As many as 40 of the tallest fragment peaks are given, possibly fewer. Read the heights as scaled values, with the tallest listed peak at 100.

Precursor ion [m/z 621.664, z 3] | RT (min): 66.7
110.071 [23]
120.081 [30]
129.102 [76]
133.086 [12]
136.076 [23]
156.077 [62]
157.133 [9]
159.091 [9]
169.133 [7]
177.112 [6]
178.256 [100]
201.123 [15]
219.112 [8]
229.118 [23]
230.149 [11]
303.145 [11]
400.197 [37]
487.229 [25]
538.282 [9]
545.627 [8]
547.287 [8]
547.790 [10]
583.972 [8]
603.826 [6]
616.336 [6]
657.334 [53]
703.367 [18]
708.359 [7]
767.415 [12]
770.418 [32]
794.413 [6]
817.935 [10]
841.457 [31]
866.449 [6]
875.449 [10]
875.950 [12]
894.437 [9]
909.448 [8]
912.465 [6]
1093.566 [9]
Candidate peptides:
- IDTKSYWKALGISPFH (0.99)
Modifications: none
Formula: C89H131N21O23
Explained intensity: 68%
Bond coverage: 13 of 15
Protein's organism: Homo sapiens
Measured neutral mass: 1861.970 Da
Order taken from the database: S5-Y6, G11-I12
Peak labels: immonium H (110.071); immonium F (120.081); immonium Y (136.076); y1 (156.077); immonium W (159.091); a2 (201.123); b2 (229.118); internal-TK (230.149); y2 (303.145); y3 (400.197); y4 (487.229); b9-H2O^2+ (538.282); y14^3+ (545.627); b9^2+ (547.287); b9^2+ isotope (547.790); y15^3+ (583.972); b10^2+ (603.826); y6 (657.334); y12^2+ (703.367); b6 (708.359); y13^2+ (767.415); y7 (770.418); y14^2+ (817.935); y8 (841.457); y15-H2O^2+ (866.449); y15^2+ (875.449); y15^2+ isotope (875.950); b7 (894.437); b9 (1093.566)

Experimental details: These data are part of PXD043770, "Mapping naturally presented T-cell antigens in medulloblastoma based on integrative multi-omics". The analysed material came from Homo sapiens. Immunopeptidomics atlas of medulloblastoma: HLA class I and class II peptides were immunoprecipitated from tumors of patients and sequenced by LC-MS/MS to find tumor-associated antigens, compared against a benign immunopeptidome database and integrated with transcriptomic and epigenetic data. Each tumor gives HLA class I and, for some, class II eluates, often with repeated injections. Tissue lysed in CHAPS buffer; HLA-I (W6/32) and HLA-II (Tü39/L243) immunoaffinity purification, TFA elution, ultrafiltration; some ZipTip C18 desalted, others direct injection; label-free DDA on Orbitrap Fusion Lumos. The peptides went into the measurement without being digested by a protease. Instrument = Orbitrap Fusion Lumos; fragmentation = HCD.